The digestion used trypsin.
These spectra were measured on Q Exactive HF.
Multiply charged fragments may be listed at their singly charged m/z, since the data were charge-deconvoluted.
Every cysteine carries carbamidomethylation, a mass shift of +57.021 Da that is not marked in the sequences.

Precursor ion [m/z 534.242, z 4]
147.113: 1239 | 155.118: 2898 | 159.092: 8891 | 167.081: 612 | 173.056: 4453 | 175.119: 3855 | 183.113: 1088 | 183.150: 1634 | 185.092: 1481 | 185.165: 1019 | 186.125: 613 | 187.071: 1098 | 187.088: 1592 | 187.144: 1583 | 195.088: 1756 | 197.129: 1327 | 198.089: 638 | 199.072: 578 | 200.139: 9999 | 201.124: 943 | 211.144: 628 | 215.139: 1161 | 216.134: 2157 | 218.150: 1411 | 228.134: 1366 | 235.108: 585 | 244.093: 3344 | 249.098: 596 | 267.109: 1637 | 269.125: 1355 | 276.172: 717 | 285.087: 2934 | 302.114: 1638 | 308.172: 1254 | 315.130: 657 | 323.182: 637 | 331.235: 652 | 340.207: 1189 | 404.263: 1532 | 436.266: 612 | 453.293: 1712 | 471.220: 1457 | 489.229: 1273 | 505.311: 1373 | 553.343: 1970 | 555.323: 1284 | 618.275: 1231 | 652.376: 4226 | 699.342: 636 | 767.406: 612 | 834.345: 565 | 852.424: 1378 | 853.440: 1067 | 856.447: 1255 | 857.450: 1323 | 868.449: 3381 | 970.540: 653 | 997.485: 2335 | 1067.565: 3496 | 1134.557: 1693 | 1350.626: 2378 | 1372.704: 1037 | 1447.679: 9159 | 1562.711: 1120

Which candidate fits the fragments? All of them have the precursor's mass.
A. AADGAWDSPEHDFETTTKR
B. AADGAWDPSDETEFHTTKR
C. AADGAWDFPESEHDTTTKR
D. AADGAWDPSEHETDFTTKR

Candidate D. Counting the matched b and y ions gives 8 for A, 7 for B, 7 for C and 12 for D.

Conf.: very strong, 99%
Peak identities: 175.12 y1, 404.26 y3, 505.31 y4, 652.38 y5, 767.41 y6, 868.45 y7, 997.49 y8, 1134.56 y9, 1350.63 y11, 1447.68 y12, 1562.71 y13, 315.13 b4, 244.09 int(ADG), 159.09 Imm-W